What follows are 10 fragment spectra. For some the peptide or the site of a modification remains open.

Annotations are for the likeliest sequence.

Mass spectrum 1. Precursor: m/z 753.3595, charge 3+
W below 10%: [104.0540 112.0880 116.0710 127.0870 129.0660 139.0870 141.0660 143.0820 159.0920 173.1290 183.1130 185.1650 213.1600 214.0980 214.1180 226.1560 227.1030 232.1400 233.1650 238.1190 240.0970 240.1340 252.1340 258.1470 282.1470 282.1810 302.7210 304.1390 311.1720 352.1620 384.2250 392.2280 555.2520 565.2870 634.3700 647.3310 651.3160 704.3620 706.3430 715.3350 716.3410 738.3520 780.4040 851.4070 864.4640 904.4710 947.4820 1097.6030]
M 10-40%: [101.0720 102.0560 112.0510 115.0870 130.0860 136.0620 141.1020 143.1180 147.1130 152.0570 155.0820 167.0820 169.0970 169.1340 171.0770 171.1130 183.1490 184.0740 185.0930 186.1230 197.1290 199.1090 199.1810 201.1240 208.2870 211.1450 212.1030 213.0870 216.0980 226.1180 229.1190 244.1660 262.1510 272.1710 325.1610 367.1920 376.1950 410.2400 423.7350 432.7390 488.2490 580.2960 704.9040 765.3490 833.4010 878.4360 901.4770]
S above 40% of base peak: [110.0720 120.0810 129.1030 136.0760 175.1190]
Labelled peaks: {"129.1030": "y1-18", "110.0720": "Imm-H", "147.1130": "y1", "130.0860": "y1-17", "367.1920": "b7-18^2", "432.7390": "b8^2", "376.1950": "b7^2", "423.7350": "b8-18^2", "647.3310": "b6-17", "851.4070": "y9-64", "116.0710": "y2-17^2", "112.0880": "Imm-R-17", "104.0540": "Imm-M", "565.2870": "b5", "864.4640": "b8"}
Call: SSRPHVSLLTS[+79.9663]PM[+15.9949]SSTSGTTK isolated at M+1
Confidence: 20%
Not ruled out: SSRPHVSLLT[+79.9663]SPM[+15.9949]SSTSGTTK isolated at M+1 (10%); something else (70%)

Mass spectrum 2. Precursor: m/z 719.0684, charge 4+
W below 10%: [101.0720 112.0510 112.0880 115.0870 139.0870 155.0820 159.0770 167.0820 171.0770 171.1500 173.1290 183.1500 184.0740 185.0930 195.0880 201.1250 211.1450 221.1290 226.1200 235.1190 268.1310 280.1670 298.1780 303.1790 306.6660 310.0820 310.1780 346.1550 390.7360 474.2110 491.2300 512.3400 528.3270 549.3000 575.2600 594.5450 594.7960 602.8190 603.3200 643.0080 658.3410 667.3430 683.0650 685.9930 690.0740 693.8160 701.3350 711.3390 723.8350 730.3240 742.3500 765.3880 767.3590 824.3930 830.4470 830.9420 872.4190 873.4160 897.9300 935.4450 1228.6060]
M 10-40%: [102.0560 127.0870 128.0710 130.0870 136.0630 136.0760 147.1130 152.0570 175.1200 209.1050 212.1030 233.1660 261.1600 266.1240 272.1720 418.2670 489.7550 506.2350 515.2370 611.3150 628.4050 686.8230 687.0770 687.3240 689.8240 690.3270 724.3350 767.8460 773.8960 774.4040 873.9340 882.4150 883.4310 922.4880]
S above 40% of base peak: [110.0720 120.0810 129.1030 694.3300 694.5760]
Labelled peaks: {"694.3300": "p-98^4", "694.5760": "p-98^4 isotope", "175.1200": "y1", "882.4150": "y16^2", "506.2350": "b9-98^2", "102.0560": "Imm-E", "101.0720": "Imm-Q", "873.4160": "y23^3", "603.3200": "y11^2 isotope", "602.8190": "y11^2", "549.3000": "y5", "667.3430": "y12^2", "711.3390": "y19^3", "112.0880": "Imm-R-17", "935.4450": "y9", "658.3410": "y12-18^2"}
Call: S[+79.9663]SQDSRPRDPMSDEIRPSSDSVTSR isolated at M+1
Confidence: 25%
Not ruled out: SS[+79.9663]QDSRPRDPMSDEIRPSSDSVTSR isolated at M+1 (15%); SSQDS[+79.9663]RPRDPMSDEIRPSSDSVTSR isolated at M+1 (10%); something else (50%)

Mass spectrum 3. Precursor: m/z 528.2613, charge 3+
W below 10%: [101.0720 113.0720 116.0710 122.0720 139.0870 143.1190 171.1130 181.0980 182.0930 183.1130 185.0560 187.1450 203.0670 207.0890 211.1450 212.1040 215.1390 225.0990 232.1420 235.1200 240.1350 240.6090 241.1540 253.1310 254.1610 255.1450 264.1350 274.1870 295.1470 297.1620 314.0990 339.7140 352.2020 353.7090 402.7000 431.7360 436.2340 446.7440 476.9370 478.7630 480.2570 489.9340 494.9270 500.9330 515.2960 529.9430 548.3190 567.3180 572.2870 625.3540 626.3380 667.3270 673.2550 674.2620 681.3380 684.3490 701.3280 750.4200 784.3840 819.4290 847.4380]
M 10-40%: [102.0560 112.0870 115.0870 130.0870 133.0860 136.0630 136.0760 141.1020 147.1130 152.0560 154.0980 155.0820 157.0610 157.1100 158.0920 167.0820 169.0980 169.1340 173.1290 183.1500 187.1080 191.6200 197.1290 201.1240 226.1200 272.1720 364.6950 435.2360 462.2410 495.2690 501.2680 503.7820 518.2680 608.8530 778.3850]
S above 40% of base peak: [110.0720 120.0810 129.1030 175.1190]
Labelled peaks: {"175.1190": "y1", "112.0870": "Imm-R-17", "136.0760": "Imm-Y", "778.3850": "y7", "495.2690": "p-98^3", "158.0920": "y1-17", "518.2680": "y5", "157.1100": "b2^2", "191.6200": "b3-98^2", "101.0720": "Imm-Q", "241.1540": "b4-98^2", "402.7000": "b6^2", "353.7090": "b6-98^2", "240.6090": "b3^2", "681.3380": "y6"}
Call: RRS[+79.9663]VPQPYGGQTR isolated at M+1
Confidence: 99%
Chemical formula: C63H105N24O22P
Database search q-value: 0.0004

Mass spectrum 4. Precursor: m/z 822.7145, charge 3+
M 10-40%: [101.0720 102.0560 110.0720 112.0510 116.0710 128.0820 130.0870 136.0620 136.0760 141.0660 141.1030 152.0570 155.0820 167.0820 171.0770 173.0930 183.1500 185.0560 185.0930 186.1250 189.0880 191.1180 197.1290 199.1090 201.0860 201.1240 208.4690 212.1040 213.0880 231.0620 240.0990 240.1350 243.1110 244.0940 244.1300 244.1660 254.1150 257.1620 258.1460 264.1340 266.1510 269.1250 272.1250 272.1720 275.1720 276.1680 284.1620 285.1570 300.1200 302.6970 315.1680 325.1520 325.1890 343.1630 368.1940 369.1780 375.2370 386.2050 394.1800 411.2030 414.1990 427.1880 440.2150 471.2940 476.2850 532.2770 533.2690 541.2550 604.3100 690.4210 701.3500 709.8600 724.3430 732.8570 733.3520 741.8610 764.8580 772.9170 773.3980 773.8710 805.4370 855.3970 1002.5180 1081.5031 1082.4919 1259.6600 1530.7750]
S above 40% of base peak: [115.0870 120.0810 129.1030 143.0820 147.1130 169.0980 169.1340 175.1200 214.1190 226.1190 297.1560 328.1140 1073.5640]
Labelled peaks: {"328.1140": "b3", "175.1200": "y1", "1073.5640": "y10-98", "101.0720": "Imm-Q", "476.2850": "y4", "690.4210": "y6", "276.1680": "y2", "427.1880": "b4", "231.0620": "b2", "300.1200": "a3", "1082.4919": "y9-18", "1530.7750": "y15-98", "375.2370": "y3", "1259.6600": "y12-98", "1002.5180": "y9-98"}
Call: DDPVPAQNPSSSVAS[+79.9663]QDTLTVTR isolated at M+1
Confidence: 95%
Chemical formula: C98H162N29O43P

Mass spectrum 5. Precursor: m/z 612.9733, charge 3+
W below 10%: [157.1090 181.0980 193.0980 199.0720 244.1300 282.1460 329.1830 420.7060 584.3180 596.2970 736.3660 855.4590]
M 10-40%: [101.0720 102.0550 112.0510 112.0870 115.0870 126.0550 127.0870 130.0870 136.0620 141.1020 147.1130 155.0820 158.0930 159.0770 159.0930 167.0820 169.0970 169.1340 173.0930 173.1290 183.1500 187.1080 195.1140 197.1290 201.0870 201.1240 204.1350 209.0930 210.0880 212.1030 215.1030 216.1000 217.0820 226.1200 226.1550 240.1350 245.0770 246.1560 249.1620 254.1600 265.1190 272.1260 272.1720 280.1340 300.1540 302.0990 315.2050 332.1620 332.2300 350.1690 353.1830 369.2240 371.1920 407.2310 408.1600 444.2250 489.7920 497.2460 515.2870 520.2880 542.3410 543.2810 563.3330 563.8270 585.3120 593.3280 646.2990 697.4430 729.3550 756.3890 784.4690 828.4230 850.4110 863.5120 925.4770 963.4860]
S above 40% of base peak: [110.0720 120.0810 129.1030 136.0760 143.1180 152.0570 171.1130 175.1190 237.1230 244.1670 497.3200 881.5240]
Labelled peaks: {"497.3200": "y4", "129.1030": "y1-18", "244.1670": "y2", "881.5240": "y8", "110.0720": "Imm-H", "784.4690": "y7", "147.1130": "y1", "249.1620": "y4^2", "697.4430": "y6", "112.0870": "Imm-R-17", "489.7920": "y9^2", "159.0770": "b2", "226.1550": "y2-18", "130.0870": "y1-17", "863.5120": "y8-18"}
Call: ASS[+79.9663]PTHTPPPSTVPRPK
Confidence: 55%
Not ruled out: ASSPTHT[+79.9663]PPPSTVPRPK (30%); ASSPT[+79.9663]HTPPPSTVPRPK (5%)

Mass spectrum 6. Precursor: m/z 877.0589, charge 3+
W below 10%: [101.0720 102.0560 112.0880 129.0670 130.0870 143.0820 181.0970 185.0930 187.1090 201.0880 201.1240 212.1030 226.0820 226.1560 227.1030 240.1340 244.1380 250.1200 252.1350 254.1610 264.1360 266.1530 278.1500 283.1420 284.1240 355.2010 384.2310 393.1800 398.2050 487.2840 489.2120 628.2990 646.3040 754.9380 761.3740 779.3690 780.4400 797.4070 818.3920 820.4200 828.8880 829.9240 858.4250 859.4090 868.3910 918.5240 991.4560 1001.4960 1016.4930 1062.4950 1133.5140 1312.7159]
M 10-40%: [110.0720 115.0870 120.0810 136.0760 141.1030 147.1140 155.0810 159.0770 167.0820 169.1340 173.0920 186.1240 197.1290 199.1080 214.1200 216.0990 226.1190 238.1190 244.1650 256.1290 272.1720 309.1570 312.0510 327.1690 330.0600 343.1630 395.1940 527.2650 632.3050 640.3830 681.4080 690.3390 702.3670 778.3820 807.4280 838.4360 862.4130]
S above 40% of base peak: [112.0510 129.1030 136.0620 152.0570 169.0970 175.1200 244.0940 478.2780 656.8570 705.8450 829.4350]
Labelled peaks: {"129.1030": "y1-18", "244.1650": "y2", "226.1190": "b3-18", "115.0870": "a2", "147.1140": "y1", "862.4130": "y8", "690.3390": "y6", "102.0560": "Imm-E", "130.0870": "y1-17", "761.3740": "y7", "226.1560": "y2-18", "1133.5140": "y11", "187.1090": "y3^2", "1062.4950": "y10", "143.0820": "b2", "991.4560": "y9", "355.2010": "y3-18", "628.2990": "b13-98^2"}
Call: AATET[+79.9663]TDEKAPASAAAAETATESEPK isolated at M+1
Confidence: 30%
Not ruled out: AAT[+79.9663]ETTDEKAPASAAAAETATESEPK isolated at M+1 (25%); AATETTDEKAPAS[+79.9663]AAAAETATESEPK isolated at M+1 (20%); AATETT[+79.9663]DEKAPASAAAAETATESEPK isolated at M+1 (15%)

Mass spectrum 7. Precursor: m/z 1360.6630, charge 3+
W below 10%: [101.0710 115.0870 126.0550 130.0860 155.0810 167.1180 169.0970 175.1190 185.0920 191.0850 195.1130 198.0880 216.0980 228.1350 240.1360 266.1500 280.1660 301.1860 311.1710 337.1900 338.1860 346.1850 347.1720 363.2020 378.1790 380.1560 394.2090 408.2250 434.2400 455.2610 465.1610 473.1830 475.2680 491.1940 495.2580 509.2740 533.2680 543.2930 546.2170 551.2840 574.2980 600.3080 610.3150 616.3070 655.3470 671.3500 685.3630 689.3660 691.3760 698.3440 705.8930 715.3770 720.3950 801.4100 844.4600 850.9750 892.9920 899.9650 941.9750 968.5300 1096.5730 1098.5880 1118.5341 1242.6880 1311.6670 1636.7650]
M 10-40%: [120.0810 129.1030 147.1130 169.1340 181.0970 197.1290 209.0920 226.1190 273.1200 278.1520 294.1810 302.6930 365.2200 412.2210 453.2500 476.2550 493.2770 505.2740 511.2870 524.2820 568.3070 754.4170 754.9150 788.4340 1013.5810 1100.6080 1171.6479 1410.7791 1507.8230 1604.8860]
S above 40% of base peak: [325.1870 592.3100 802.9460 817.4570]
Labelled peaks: {"817.4570": "y7", "802.9460": "y16^2", "325.1870": "int PVQ", "1013.5810": "y9", "754.9150": "y15^2 isotope", "754.4170": "y15^2", "1604.8860": "y16", "412.2210": "int PSLN", "493.2770": "y4", "1100.6080": "y10", "129.1030": "y1-18", "1507.8230": "y15", "294.1810": "y2", "365.2200": "y3", "147.1130": "y1", "1410.7791": "y14", "524.2820": "int PQVQA", "1171.6479": "y11", "120.0810": "Imm-F", "511.2870": "int PSLNV", "273.1200": "int SGQ", "505.2740": "int PPPAAA", "476.2550": "y4-17", "892.9920": "y18-98^2", "1242.6880": "y12", "101.0710": "Imm-Q", "408.2250": "int PPAAA", "363.2020": "int PPPA", "1098.5880": "y22-98^2", "434.2400": "int PPPAA", "130.0860": "y1-17", "671.3500": "int PQVQAF", "475.2680": "y4-18", "337.1900": "int PPAA", "495.2580": "int PPAAAS", "844.4600": "y17-98^2", "509.2740": "int PVQSP", "720.3950": "y6", "705.8930": "y14^2", "347.1720": "int QAF", "240.1360": "int PAA", "266.1500": "int PPA", "311.1710": "int NVP", "473.1830": "int PT[+79.9663]PP", "465.1610": "int SFDD", "941.9750": "y18^2"}
Call: SM[+15.9949]SGQSFDDVFGPSLNVPVQSPT[+79.9663]PPPAAASPVPQVQAFK isolated at M+2
Confidence: 65%
Not ruled out: SM[+15.9949]SGQSFDDVFGPSLN[+0.9840]VPVQSPT[+79.9663]PPPAAASPVPQVQAFK isolated at M+1 (15%); SM[+15.9949]SGQSFDDVFGPSLNVPVQS[+79.9663]PTPPPAAASPVPQVQAFK isolated at M+2 (5%); something else (15%)

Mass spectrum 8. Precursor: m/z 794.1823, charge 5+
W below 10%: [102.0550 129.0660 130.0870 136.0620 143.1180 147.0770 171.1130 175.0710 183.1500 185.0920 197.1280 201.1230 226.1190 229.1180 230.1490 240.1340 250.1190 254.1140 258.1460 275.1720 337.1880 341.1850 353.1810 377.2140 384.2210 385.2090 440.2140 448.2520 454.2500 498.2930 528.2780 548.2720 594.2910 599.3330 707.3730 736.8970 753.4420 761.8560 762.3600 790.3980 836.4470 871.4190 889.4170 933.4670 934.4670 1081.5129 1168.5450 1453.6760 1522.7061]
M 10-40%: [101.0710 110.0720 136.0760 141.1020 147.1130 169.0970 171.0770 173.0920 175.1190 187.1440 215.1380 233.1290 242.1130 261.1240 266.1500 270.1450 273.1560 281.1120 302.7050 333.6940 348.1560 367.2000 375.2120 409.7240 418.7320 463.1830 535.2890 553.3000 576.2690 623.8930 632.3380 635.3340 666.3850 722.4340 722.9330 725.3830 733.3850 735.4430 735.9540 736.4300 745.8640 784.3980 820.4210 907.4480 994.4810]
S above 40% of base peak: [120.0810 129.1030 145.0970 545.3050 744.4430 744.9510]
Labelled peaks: {"545.3050": "y5", "145.0970": "a2", "632.3380": "y6", "173.0920": "b2", "553.3000": "int PAPSSI", "733.3850": "y7", "907.4480": "y9", "463.1830": "int PYSD", "820.4210": "y8", "175.1190": "y1", "136.0760": "Imm-Y", "273.1560": "y5^2", "725.3830": "b8", "994.4810": "y10", "576.2690": "y12-17^2", "348.1560": "int PYS", "266.1500": "int PAP", "367.2000": "y7^2", "270.1450": "b3", "762.3600": "y16-98^2 isotope", "1453.6760": "y15", "1522.7061": "y16-98", "1081.5129": "y11", "240.1340": "int APA", "353.1810": "int PAPS", "498.2930": "int PSSII", "385.2090": "int PSSI", "448.2520": "y4", "707.3730": "b8-18", "440.2140": "int PAPSS", "377.2140": "y3", "761.8560": "y16-98^2", "594.2910": "b7-18", "102.0550": "Imm-E", "337.1880": "int APAP", "1168.5450": "y12", "528.2780": "y5-17", "341.1850": "b4"}
Call: TAPAPSSIITSAPYSDLTETLTKS[+79.9663]PTSSSSSSTSPATTR isolated at M+1
Confidence: 50%
Not ruled out: TAPAPSSIITS[+79.9663]APYSDLTETLTKSPTSSSSSSTSPATTR isolated at M+1 (15%); TAPAPSSIIT[+79.9663]SAPYSDLTETLTKSPTSSSSSSTSPATTR isolated at M+1 (5%); something else (30%)

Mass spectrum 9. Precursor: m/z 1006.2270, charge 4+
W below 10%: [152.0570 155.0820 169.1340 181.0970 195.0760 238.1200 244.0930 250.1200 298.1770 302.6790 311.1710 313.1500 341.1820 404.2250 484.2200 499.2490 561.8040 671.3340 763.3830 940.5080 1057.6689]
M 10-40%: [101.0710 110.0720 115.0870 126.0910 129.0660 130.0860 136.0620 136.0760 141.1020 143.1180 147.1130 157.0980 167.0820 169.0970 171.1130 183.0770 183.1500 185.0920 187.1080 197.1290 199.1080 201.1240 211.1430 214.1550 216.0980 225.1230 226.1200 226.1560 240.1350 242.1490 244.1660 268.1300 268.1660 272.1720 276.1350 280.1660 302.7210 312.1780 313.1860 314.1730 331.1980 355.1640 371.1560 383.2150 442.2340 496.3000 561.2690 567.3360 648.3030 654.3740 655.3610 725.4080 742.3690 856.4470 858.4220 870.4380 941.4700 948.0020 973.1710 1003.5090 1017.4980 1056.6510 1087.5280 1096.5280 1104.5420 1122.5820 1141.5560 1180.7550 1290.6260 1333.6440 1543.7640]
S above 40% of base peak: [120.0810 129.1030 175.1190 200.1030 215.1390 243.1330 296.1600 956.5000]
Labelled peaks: {"215.1390": "a2", "120.0810": "Imm-F", "175.1190": "y1", "243.1330": "b2", "296.1600": "b3-18", "725.4080": "y7", "101.0710": "Imm-Q", "313.1860": "int IAQ", "654.3740": "y6", "383.2150": "y3", "856.4470": "y8", "314.1730": "b3", "225.1230": "b2-18", "110.0720": "Imm-H", "496.3000": "y4", "1003.5090": "y9", "312.1780": "y2", "1096.5280": "y21-17^2", "561.2690": "int PSTFQ", "1543.7640": "y15-18", "567.3360": "y5", "371.1560": "int PTGD", "442.2340": "b4", "280.1660": "int SPI-18", "648.3030": "int PSTFQS", "1333.6440": "y13-18", "499.2490": "int PTGDK", "313.1500": "int QSP", "298.1770": "int SPI"}
Call: EIAQPTGDKT[+79.9663]AAQFSVSPSTFQSPISSSSFMASALAHR isolated at M+2
Confidence: 20%
Not ruled out: EIAQPT[+79.9663]GDKTAAQFSVSPSTFQSPISSSSFMASALAHR isolated at M+2 (15%); EIAQPTGDKTAAQFSVS[+79.9663]PSTFQSPISSSSFMASALAHR isolated at M+2 (10%); EIAQPTGDKTAAQFSVSPSTFQSPIS[+79.9663]SSSFMASALAHR isolated at M+2 (10%); something else (45%)

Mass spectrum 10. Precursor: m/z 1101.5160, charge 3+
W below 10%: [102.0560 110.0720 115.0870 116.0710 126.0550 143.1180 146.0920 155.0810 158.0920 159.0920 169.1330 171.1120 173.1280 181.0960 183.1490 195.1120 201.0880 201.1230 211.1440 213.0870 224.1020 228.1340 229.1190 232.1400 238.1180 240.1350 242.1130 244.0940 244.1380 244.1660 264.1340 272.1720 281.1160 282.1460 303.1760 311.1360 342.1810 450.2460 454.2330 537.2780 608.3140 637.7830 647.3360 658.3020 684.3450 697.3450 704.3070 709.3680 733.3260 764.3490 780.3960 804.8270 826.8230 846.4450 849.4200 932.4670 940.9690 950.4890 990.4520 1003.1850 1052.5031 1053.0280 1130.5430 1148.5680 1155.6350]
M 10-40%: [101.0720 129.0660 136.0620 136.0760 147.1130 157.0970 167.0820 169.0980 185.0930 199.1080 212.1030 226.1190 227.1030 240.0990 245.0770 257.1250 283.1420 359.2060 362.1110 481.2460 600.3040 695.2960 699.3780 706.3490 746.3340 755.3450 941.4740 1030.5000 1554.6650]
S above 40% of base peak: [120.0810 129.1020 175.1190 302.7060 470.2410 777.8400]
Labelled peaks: {"120.0810": "Imm-F", "175.1190": "y1", "129.1020": "a2", "470.2410": "int PPFQ", "101.0720": "Imm-Q", "362.1110": "int PPS[+79.9663]", "755.3450": "y14-98^2", "157.0970": "b2", "264.1340": "int SPP-18", "709.3680": "y6", "342.1810": "int PPF", "1148.5680": "y11-98", "450.2460": "y3", "537.2780": "y4", "780.3960": "y7", "849.4200": "y8-98", "303.1760": "y2", "608.3140": "y5", "282.1460": "int SPP", "158.0920": "y1-17"}
Call: GVGIQQGLPSSISPPFQPPS[+79.9663]PTTS[+79.9663]ATASFQR isolated at M+2
Confidence: 30%
Not ruled out: GVGIQQGLPSSIS[+79.9663]PPFQPPSPTTS[+79.9663]ATASFQR isolated at M+2 (20%); GVGIQQGLPS[+79.9663]SISPPFQPPSPTTS[+79.9663]ATASFQR isolated at M+2 (10%); GVGIQQGLPSS[+79.9663]ISPPFQPPSPTTS[+79.9663]ATASFQR isolated at M+2 (5%); something else (35%)

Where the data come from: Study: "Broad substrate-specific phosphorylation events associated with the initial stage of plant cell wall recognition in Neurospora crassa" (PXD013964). The sample analysed here came from Neurospora crassa. The digestion used trypsin. The mass spectrometer was Q Exactive.